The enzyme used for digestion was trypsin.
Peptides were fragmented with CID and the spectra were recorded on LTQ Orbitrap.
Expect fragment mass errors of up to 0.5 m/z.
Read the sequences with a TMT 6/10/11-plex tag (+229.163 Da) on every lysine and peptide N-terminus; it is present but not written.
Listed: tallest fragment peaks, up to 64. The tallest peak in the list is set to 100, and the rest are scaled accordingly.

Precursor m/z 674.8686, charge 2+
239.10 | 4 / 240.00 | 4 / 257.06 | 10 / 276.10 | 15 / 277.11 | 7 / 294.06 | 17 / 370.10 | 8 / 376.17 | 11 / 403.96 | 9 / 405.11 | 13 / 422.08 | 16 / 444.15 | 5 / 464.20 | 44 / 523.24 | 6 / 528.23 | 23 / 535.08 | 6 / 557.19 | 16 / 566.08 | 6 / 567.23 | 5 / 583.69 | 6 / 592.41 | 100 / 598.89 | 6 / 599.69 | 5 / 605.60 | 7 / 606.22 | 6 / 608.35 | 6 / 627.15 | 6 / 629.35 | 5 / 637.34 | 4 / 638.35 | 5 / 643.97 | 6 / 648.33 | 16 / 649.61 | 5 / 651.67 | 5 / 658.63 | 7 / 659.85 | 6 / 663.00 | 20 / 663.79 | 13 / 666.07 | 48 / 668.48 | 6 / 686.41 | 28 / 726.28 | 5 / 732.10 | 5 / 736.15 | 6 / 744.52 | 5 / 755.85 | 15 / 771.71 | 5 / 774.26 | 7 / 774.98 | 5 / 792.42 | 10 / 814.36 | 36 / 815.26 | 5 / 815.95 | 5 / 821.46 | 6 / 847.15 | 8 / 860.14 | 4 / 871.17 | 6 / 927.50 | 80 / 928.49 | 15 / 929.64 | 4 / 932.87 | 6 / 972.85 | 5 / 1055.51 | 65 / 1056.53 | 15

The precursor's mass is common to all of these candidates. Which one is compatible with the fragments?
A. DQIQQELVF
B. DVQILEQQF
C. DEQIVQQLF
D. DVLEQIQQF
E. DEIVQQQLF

It's D: DVLEQIQQF. b and y ions matched: 0 for A, 5 for B, 2 for C, 11 for D and 4 for E.

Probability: 0.99
Ions assigned:
276.10 y(2)-H2O
294.06 y(2)
405.11 y(3)-NH3
422.08 y(3)
444.15 b(2)
535.08 y(4)
557.19 b(3)
663.00 y(5)
666.07 prec-H2O^2
686.41 b(4)
774.26 y(6)-H2O
792.42 y(6)
814.36 b(5)
815.26 b(5) 13C
927.50 b(6)
928.49 b(6) 13C
1055.51 b(7)
1056.53 b(7) 13C